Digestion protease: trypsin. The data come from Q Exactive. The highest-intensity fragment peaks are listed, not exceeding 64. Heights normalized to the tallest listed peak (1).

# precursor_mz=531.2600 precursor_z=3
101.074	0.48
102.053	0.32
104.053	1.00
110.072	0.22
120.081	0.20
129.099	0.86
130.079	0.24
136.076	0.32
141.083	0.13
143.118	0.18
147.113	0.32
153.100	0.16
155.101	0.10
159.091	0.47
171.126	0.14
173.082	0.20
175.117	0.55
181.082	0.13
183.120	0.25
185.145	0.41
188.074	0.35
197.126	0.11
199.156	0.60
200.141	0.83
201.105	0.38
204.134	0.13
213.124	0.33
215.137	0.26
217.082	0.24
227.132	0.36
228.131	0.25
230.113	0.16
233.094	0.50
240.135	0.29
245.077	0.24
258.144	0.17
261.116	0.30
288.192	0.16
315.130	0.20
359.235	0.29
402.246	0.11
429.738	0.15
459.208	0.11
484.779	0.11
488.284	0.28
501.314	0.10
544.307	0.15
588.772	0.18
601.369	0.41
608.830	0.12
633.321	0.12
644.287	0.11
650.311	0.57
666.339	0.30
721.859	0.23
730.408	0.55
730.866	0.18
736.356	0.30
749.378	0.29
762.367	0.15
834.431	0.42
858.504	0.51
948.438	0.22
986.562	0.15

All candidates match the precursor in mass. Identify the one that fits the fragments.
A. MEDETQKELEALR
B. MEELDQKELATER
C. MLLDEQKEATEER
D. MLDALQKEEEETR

A - MEDETQKELEALR.

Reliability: 99%
Ions assigned: imm. M at 104.05; y1 at 175.12; y6 at 730.41; y7 at 858.50; a2 at 233.09; y5 at 601.37; imm. E at 102.05; y11^2 at 666.34; y3 at 359.24; y4 at 488.28; y12-H2O^2 at 721.86; y12^2 at 730.87; y8 at 986.56; y9^2 at 544.31; y10^2 at 608.83; y8-H2O^2 at 484.78